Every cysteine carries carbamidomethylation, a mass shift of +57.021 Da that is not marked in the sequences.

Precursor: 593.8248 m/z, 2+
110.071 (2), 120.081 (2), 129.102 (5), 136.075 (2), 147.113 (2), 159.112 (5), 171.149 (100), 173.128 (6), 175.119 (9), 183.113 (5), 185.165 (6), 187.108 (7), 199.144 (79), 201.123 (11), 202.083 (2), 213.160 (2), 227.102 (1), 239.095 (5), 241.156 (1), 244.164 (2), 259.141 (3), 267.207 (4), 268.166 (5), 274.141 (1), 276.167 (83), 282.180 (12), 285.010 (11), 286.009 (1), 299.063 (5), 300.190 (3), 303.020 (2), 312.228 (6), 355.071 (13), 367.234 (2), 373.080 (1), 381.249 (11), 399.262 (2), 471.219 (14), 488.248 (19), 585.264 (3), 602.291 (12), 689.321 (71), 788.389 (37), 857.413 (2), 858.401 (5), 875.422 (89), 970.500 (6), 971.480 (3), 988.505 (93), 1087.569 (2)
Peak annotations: 175.119 -> y1, 276.167 -> y2, 488.248 -> y4, 602.291 -> y5, 689.321 -> y6, 788.389 -> y7, 875.422 -> y8, 988.505 -> y9, 1087.569 -> y10, 199.144 -> b2, 312.228 -> b3, 399.262 -> b4, 259.141 -> y2-NH3, 471.219 -> y4-NH3, 585.264 -> y5-NH3, 857.413 -> y8-H2O, 858.401 -> y8-NH3, 970.500 -> y9-H2O, 971.480 -> y9-NH3, 381.249 -> b4-H2O, 171.149 -> a2, 159.112 -> int SV-CO, 173.128 -> int LS-CO, 183.113 -> int LS-H2O, 185.165 -> int VL-CO, 187.108 -> int SV, 201.123 -> int LS, 202.083 -> int SN, 213.160 -> int VL, 274.141 -> int SVS, 282.180 -> int VLS-H2O, 300.190 -> int VLS
Top candidate: VVLSVSNPDTR
Confidence: 99%
Modifications: none; Elemental formula: C50H87N15O18; Calculated monoisotopic mass: 1185.6354 Da; Intensity explained: 92%; Bond coverage: 9 of 10; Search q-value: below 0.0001

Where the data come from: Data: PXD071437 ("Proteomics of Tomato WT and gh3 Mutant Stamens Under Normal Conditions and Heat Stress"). Sample organism: Solanum lycopersicum. Digest: trypsin. Measurements were performed with Q Exactive as the instrument.